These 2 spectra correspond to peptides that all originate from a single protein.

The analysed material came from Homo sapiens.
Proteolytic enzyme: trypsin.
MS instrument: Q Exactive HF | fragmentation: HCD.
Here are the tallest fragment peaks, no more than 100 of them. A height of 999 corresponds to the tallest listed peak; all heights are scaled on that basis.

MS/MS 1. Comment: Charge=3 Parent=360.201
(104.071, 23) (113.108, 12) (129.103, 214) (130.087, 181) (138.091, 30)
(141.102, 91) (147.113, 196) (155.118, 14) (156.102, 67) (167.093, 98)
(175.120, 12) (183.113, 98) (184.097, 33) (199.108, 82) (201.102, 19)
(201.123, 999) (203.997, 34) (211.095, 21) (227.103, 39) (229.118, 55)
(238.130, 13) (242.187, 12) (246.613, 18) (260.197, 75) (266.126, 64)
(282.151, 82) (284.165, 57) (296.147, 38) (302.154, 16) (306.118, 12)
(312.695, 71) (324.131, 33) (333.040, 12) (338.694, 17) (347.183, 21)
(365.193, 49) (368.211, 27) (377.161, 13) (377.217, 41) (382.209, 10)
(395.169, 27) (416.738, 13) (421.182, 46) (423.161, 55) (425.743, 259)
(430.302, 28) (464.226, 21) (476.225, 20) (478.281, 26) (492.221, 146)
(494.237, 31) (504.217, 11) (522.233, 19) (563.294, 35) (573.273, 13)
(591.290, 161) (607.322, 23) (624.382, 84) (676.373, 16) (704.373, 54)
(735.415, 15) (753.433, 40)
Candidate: DLPEH[Carbamidomethyl]AVLK (strong, 90%)
Annotation:
ion	m/z
y1-H2O	129.10
y1-NH3	130.09
y1	147.11
internal-PE-CO	199.11
a2	201.12
internal-PE	227.10
b2	229.12
internal-H[Carbamidomethyl]A-CO	238.13
y2-H2O	242.19
y2	260.20
internal-H[Carbamidomethyl]A	266.13
y7+++	284.17
internal-EH[Carbamidomethyl]-H2O	306.12
y5++	312.70
internal-EH[Carbamidomethyl]	324.13
internal-H[Carbamidomethyl]AV	365.19
y6-H2O++	368.21
y6++	377.22
internal-EH[Carbamidomethyl]A	395.17
y7-H2O++	416.74
internal-PEH[Carbamidomethyl]	421.18
y7++	425.74
y4	430.30
internal-H[Carbamidomethyl]AVL	478.28
internal-PEH[Carbamidomethyl]A	492.22
internal-EH[Carbamidomethyl]AV	494.24
internal-PEH[Carbamidomethyl]AV	591.29
y5	624.38
internal-PEH[Carbamidomethyl]AVL	704.37
y6-H2O	735.42
y6	753.43

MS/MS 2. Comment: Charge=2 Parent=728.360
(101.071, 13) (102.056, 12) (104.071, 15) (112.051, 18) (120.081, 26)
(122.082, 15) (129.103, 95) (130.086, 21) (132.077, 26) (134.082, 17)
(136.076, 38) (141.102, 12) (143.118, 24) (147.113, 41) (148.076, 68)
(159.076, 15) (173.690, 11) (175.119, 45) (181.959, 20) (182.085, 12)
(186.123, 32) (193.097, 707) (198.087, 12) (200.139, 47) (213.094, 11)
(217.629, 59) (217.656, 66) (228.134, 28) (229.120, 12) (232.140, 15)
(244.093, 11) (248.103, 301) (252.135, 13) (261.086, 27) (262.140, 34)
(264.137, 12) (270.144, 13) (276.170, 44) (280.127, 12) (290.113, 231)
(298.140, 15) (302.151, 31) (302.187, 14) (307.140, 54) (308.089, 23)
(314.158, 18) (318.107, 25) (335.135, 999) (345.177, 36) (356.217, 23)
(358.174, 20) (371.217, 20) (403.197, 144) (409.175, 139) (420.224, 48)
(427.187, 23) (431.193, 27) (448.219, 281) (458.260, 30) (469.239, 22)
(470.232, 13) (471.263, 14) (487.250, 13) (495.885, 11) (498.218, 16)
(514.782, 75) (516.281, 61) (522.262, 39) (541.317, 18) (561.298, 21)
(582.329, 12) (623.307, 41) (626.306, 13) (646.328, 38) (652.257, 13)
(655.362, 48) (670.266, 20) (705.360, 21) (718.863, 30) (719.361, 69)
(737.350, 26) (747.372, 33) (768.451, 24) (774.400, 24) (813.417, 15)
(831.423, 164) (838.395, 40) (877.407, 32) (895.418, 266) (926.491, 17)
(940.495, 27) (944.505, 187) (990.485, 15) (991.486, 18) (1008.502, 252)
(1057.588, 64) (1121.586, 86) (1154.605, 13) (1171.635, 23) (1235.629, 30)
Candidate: [Carbamidomethyl]-YNILGTNTIM[Oxidation]DK (strong, 85%); or other (very weak, 15%)
Annotation:
ion	m/z
y1-H2O	129.10
y1-NH3	130.09
Y immonium	136.08
y1	147.11
internal-GT	159.08
a1	193.10
internal-NI-CO	200.14
internal-NI	228.13
y2	262.14
a2	307.14
b2-NH3	318.11
b2	335.14
y3-CH4SO	345.18
y3	409.18
a3	420.22
b3-NH3	431.19
b3	448.22
y4-CH4SO	458.26
y4	522.26
b4	561.30
y5	623.31
y6	737.35
y7-CH4SO	774.40
y8-CH4SO	831.42
y7	838.40
y8-H2O	877.41
y8	895.42
y9-CH4SO	944.51
y9-H2O	990.49
y9-H2O 13C	991.49
y9	1008.50
y10-CH4SO	1057.59
y10	1121.59
y11-CH4SO	1171.64
y11	1235.63

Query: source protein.
Heterogeneous nuclear ribonucleoprotein U (HNRNPU, Q00839).

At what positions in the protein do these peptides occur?
YNILGTNTIMDK (525-536), DLPEHAVLK (627-635).

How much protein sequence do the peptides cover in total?
The peptides include 21 of the 825 residues of the protein (3%).